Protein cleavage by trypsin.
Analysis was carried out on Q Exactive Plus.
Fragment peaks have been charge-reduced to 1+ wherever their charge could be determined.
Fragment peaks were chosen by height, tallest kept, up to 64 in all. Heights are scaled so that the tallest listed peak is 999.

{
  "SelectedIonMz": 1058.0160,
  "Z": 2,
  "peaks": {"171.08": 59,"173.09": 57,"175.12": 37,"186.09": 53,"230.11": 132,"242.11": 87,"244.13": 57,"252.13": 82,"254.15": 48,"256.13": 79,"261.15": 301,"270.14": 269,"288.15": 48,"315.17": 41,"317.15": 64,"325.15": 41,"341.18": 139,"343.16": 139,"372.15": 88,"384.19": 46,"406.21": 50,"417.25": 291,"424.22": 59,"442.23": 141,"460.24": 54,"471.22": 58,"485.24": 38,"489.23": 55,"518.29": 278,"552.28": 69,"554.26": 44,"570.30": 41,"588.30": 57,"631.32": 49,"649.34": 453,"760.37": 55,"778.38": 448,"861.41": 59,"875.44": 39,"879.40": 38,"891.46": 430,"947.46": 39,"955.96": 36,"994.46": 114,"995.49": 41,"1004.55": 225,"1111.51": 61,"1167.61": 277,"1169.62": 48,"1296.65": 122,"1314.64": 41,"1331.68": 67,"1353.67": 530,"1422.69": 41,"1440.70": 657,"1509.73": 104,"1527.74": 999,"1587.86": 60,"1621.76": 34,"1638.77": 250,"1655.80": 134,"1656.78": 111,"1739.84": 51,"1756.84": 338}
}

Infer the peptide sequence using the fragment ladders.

Taking the precursor at m/z 1058.0160 with its charge of 2+, we get a neutral mass of 2114.017 Da.

y series (read from the C-terminus; start 19.018, water plus a proton):
y2 261.15: +242.13 = possibly E + L/I, or K + N (order not shown)
y? 417.25: +156.10 = possibly R, or G + V (order not shown)
y? 518.29: +101.04 = T
y? 649.34: +131.05 = M
y? 778.38: +129.04 = E
y? 891.46: +113.08 = L/I
y? 1004.55: +113.09 = L/I
y? 1167.61: +163.06 = Y
y? 1296.65: +129.04 = E
y? 1353.67: +57.02 = G
y? 1440.70: +87.03 = S
y? 1527.74: +87.04 = S
y? 1655.80: +128.06 = Q
y? 1756.84: +101.04 = T
From the end of the y ladder to the whole peptide (MH+): 358.18 = residues left unassigned

b ladder, starting at 1.007 for a proton, read from the N-terminus:
b? 288.15: +287.14 = possibly M + R, or T + W (order not shown)
b? 460.24: +172.09 = possibly A + T (order not shown)
b? 588.30: +128.06 = Q
b? 1111.51: +523.21 = residues left unassigned

The complement of y 1756.84 lies 71.04 from b 288.15: A

These steps get as far as [287.14 Da]ATQSSGEYLLEMT[156.10 Da][242.13 Da], leaving the gaps open. Each L may be isoleucine.

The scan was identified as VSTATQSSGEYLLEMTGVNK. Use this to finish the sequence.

The gap of 287.14 is VST, calculated 287.148.
The gap of 156.10 is GV, calculated 156.090.
The gap of 242.13 is NK, calculated 242.138.
The peptide's calculated mass is 2114.020 Da.

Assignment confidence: very high
Peak annotations:
y2 261.15
y4 417.25
y5 518.29
y6 649.34
y7 778.38
y8 891.46
y9 1004.55
y10 1167.61
y11 1296.65
y12 1353.67
y13 1440.70
y14 1527.74
y15 1655.80
y16 1756.84
b3 288.15
b5 460.24
b6 588.30
b11 1111.51
y2-NH3 244.13
y6-H2O 631.32
y7-H2O 760.37
y13-H2O 1422.69
y14-H2O 1509.73
y15-NH3 1638.77
y16-NH3 1739.84
y18-H2O++ 955.96
b3-H2O 270.14
b4-H2O 341.18
b5-H2O 442.23
b6-H2O 570.30
internal TA 173.09
internal TQ 230.11
internal TQS 317.15